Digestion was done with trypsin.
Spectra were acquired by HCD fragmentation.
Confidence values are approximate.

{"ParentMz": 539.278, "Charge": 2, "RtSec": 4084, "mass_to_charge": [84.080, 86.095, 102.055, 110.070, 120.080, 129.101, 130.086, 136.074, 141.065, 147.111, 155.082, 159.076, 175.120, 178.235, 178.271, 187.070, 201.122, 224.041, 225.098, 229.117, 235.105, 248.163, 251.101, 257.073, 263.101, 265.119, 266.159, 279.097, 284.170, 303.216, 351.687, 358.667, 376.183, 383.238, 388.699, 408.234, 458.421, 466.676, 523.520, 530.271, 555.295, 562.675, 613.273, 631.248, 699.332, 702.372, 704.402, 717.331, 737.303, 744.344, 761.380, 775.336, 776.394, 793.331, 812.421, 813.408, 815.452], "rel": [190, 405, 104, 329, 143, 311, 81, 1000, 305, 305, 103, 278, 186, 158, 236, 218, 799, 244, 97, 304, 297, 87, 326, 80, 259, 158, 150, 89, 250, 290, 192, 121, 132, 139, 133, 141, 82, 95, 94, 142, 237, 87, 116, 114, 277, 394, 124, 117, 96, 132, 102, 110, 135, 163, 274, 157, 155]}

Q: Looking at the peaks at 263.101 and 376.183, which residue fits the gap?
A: Gap of 113.082 observed, consistent with residue mass 113.084 for leucine or isoleucine (L/I).

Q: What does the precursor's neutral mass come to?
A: 1076.541 Da, where the mass equals 2 times (m/z − 1.00728).

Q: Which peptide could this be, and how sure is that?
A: DFLFHDKR 0.95

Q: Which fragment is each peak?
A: 84.080 (imm K-NH3) | 86.095 (imm L/I) | 110.070 (imm H) | 120.080 (imm F) | 175.120 (y1) | 235.105 (a2) | 263.101 (b2) | 303.216 (y2) | 351.687 (y5²⁺) | 376.183 (b3) | 408.234 (y6²⁺) | 530.271 (prec-H2O²⁺) | 555.295 (y4) | 702.372 (y5) | 775.336 (b6) | 815.452 (y6)

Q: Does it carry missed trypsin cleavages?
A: 1 skipped, after K7.

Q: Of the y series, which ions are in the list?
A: y1, y2, y4, y5 and y6.